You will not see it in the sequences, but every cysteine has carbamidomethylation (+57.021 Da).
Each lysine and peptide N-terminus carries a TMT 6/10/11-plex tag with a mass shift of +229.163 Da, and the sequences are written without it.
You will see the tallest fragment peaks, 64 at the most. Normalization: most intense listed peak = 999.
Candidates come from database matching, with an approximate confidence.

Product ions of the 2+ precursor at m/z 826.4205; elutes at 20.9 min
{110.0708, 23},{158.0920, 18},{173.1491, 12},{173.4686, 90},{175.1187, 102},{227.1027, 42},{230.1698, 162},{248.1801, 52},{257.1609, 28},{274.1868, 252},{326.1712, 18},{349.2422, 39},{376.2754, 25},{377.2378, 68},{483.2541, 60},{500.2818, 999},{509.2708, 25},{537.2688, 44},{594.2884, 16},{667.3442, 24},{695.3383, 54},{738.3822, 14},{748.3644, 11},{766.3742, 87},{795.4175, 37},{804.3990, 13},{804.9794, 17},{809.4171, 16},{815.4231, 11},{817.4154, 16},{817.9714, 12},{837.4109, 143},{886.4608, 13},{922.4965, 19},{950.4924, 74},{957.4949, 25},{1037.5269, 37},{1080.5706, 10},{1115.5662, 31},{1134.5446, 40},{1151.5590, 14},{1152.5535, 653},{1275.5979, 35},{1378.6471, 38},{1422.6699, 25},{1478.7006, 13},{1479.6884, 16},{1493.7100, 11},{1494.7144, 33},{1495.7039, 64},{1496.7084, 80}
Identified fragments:
175.1187 y1 +R
274.1868 y2 +V
500.2818 y4 +PE
815.4231 y7 +LSD
886.4608 y8 +A
957.4949 y9 +A
1115.5662 y11 +GT
1275.5979 y12 +C
377.2378 b1 +F
537.2688 b2 +C
594.2884 b3 +G
695.3383 b4 +T
766.3742 b5 +A
837.4109 b6 +A
950.4924 b7 +L
1037.5269 b8 +S
1152.5535 b9 +D
1378.6471 b11 +PE
158.0920 y1-NH3
257.1609 y2-NH3
483.2541 y4-NH3
748.3644 b5-H2O
1134.5446 b9-H2O
349.2422 a1
509.2708 a2
667.3442 a4
738.3822 a5
809.4171 a6
922.4965 a7
817.4154 parent-H2O 2+
227.1027 PE internal
326.1712 PEV internal
230.1698 cleaved tag
Proposed peptide: FCGTAALSDPEVR - 0.99
PTMs: only the fixed ones
Error: +1.6 ppm
Cleavages seen: 11 of 12
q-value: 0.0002
Protein: VHS domain-containing protein (CTHT_0044250, G0S921)
Observed mass: 1650.826 Da

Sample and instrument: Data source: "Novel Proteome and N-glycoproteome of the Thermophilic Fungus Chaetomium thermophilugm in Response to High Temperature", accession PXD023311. The sample comes from Thermochaetoides thermophila. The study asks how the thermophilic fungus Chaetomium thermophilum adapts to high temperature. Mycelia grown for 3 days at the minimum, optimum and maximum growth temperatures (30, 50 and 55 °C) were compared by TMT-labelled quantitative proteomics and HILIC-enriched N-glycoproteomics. Conditions of this sample: strain: CGMCC 3.17990; material: mycelium; medium: CCM medium; time: 3 days growth; temperature: 30, 50 and 55 °C mixed in one TMT set; fraction: 15. Cleaved with trypsin. Spectra from Q Exactive Plus, fragmentation method HCD.